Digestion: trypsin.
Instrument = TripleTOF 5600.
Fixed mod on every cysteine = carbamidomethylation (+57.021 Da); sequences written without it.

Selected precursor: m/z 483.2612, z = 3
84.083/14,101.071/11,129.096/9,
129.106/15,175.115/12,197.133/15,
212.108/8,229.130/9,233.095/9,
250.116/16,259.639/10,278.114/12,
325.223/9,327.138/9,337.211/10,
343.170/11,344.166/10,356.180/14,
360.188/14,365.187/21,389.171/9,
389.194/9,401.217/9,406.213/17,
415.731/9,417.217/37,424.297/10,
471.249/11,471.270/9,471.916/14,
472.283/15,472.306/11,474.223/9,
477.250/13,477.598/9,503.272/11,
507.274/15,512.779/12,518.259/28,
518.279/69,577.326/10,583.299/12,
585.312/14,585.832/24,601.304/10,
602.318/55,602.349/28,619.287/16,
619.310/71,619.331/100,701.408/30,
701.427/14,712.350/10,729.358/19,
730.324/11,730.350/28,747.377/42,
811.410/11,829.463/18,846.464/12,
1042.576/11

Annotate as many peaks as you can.
417.217	y_4
518.259	y_5 +T
259.639	y_5²⁺
619.310	y_6 +T
747.377	y_7 +Q
1042.576	y_10 +PVV
585.832	y_11²⁺ +K
278.114	b_2 +NY
406.213	b_3 +K
602.318	b_5 +PV
701.408	b_6 +V
829.463	b_7 +Q
229.130	y_2-NH3
343.170	y_3-NH3
601.304	y_6-H2O
729.358	y_7-H2O
730.350	y_7-NH3
365.187	y_7-H2O²⁺
512.779	y_10-H2O²⁺
577.326	y_11-NH3²⁺
585.312	b_5-NH3
507.274	b_9-H2O²⁺
250.116	a_2
477.250	precursor-H2O³⁺
325.223	internal-KPV
101.071	imm Q

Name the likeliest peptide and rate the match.
NYKPVVQTTGNAR (99%)